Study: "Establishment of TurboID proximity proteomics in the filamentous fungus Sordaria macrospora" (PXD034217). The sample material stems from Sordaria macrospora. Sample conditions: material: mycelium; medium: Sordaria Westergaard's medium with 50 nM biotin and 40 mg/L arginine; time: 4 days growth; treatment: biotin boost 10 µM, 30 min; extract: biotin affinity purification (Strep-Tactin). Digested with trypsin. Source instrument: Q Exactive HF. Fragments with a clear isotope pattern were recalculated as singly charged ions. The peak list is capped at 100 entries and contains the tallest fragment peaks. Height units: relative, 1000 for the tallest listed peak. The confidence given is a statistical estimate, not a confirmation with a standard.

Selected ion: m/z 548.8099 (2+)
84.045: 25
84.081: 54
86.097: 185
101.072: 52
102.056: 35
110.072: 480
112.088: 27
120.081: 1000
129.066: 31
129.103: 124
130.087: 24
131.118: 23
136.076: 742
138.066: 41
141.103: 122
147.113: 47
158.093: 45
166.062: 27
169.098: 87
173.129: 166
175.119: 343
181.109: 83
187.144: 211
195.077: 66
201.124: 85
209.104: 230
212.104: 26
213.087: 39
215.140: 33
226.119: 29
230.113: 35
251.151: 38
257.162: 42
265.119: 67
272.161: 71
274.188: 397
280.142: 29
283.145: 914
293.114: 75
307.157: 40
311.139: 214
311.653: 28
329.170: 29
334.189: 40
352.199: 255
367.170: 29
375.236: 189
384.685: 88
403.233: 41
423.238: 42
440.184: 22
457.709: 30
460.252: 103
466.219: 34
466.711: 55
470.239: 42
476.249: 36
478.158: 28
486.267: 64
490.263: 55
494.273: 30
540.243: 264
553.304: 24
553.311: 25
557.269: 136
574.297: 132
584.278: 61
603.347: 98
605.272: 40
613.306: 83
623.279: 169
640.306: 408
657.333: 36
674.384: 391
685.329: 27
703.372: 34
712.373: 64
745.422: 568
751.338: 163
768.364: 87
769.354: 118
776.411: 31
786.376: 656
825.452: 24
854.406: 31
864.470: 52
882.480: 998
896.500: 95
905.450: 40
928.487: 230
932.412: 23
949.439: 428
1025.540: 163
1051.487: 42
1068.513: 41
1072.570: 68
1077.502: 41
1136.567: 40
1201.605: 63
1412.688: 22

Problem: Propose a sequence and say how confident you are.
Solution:
  TLHAAIDTVR | secure

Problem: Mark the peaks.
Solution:
Imm-L/I	86.10
Imm-H	110.07
Imm-R-NH3	112.09
y1-NH3	158.09
y1	175.12
a2	187.14
b2	215.14
y2-NH3	257.16
y2	274.19
internal HAA	280.14
b3-H2O	334.19
b3	352.20
y3	375.24
b4	423.24
y4	490.26
b5	494.27
y5	603.35
y6	674.38
y7	745.42
y8-H2O	864.47
y8	882.48

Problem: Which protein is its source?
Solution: Protein kinase domain-containing protein (SMACR_08748, A0A8S9A1P5), residues 309 to 318.

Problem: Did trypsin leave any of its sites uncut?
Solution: No missed cleavages.

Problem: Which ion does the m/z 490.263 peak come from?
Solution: m/z 490.263 is y4: the last 4 residues (DTVR), charge 1+.

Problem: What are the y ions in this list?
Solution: y1, y2, y3, y4, y5, y6, y7 and y8.